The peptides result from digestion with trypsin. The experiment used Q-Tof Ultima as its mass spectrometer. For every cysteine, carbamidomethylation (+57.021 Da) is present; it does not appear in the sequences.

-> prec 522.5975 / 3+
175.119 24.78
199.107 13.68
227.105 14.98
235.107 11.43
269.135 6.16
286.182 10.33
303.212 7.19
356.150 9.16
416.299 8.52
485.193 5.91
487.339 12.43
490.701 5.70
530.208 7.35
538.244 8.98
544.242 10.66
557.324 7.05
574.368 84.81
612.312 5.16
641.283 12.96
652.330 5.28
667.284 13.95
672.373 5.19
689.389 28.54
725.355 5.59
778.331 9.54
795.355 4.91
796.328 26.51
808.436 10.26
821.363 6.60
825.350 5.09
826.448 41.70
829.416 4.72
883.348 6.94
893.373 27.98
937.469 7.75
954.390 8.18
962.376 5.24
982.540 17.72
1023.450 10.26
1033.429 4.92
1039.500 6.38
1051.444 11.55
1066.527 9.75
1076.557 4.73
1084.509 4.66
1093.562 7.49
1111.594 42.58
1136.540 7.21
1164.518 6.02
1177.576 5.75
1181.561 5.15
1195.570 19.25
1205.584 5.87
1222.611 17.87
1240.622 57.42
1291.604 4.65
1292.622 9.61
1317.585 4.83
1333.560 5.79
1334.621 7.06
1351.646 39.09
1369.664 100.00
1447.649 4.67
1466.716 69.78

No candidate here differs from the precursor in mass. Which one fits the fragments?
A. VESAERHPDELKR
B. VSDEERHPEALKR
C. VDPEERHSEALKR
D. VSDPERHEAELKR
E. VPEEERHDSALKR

The answer is E.

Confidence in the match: 0.99
Annotation:
175.119,y1
303.212,y2
416.299,y3
487.339,y4
574.368,y5
689.389,y6
826.448,y7
982.540,y8
1111.594,y9
1240.622,y10
1369.664,y11
1466.716,y12
286.182,y2-17
672.373,y6-17
808.436,y7-18
1093.562,y9-18
1222.611,y10-18
612.312,y10-17^2
1351.646,y11-18
725.355,y12-17^2
641.283,internal-PEEER